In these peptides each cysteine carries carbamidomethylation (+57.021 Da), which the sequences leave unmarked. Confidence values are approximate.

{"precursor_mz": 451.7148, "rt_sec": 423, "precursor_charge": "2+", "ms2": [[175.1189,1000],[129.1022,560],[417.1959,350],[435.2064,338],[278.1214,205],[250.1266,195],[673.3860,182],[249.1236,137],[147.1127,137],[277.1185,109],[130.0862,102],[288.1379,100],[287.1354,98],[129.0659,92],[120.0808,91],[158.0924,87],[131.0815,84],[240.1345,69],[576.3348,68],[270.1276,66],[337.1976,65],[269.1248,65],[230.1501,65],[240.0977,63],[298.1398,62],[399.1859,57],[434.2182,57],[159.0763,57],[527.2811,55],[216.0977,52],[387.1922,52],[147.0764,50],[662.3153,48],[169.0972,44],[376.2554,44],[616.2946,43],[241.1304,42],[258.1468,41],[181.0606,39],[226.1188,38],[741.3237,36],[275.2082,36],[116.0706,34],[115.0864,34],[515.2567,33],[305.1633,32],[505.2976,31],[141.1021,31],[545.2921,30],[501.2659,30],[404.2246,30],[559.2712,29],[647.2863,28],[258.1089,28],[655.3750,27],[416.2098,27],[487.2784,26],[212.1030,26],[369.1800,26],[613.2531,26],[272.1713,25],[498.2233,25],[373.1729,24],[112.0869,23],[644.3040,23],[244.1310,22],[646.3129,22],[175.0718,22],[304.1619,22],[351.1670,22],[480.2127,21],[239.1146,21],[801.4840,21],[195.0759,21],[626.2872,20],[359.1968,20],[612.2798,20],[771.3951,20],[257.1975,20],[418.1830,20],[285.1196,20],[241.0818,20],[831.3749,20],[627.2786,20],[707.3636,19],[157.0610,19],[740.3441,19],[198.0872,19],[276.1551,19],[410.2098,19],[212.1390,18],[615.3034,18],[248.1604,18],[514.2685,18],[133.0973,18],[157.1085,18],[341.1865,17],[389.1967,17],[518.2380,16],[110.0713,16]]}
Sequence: AGGTGPGEEK
Assignment confidence: 90%
Neutral mass: 901.415 Da
Residues whose order the peaks leave open: G3-T4, P6-E8
Fragment matches: 129.1022 y1-H2O, 147.1127 y1, 130.0862 y1-NH3, 287.1354 b4, 129.0659 b2, 158.0924 a3, 269.1248 b4-H2O, 387.1922 y3-H2O, 616.2946 y6, 258.1468 y2-H2O, 559.2712 y5, 831.3749 y9, 627.2786 b8, 276.1551 y2

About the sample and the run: Taxonomy: Homo sapiens. Experimental condition: strain: HEK293T; material: cells; genotype: control vector; treatment: control (empty vector); extract: anti-Flag immunoprecipitation. Digestion: trypsin. The fragmentation method was HCD, and the measurements were made on Orbitrap Fusion Lumos.